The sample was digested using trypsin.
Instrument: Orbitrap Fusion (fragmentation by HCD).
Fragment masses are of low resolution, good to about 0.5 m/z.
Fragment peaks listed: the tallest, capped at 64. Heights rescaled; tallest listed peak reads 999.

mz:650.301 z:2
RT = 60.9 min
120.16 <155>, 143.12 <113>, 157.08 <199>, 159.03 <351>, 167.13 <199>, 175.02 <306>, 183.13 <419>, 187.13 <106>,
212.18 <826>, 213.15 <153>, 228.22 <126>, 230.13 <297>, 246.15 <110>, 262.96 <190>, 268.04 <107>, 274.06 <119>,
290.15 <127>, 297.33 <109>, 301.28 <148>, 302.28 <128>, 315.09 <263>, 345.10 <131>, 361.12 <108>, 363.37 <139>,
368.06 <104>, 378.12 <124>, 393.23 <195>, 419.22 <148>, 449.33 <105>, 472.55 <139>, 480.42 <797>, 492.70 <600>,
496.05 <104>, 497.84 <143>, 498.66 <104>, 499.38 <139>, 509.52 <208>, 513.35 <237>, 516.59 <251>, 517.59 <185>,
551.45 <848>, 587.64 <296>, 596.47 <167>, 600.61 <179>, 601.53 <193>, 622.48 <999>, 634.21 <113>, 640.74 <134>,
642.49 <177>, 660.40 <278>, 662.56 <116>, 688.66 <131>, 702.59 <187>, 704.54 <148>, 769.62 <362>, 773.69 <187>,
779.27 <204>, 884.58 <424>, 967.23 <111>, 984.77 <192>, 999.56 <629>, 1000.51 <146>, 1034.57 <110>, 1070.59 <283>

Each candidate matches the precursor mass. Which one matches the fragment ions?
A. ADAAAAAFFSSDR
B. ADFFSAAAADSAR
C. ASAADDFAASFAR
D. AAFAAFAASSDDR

The answer is C, ASAADDFAASFAR. Per candidate, the matched b and y ions number 3 for A, 4 for B, 13 for C and 5 for D.

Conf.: 0.99
Identified fragments: 622.48 (y6), 551.45 (y5), 212.18 (b3-H2O), 480.42 (y4), 999.56 (y9), 884.58 (y8), 769.62 (y7), 159.03 (b2), 175.02 (y1), 230.13 (b3), 1070.59 (y10), 660.40 (b7-H2O), 513.35 (b6-H2O), 393.23 (y3), 120.16 (immonium F), 301.28 (b4), 1000.51 (y9 13C), 228.22 (y2-H2O), 246.15 (y2)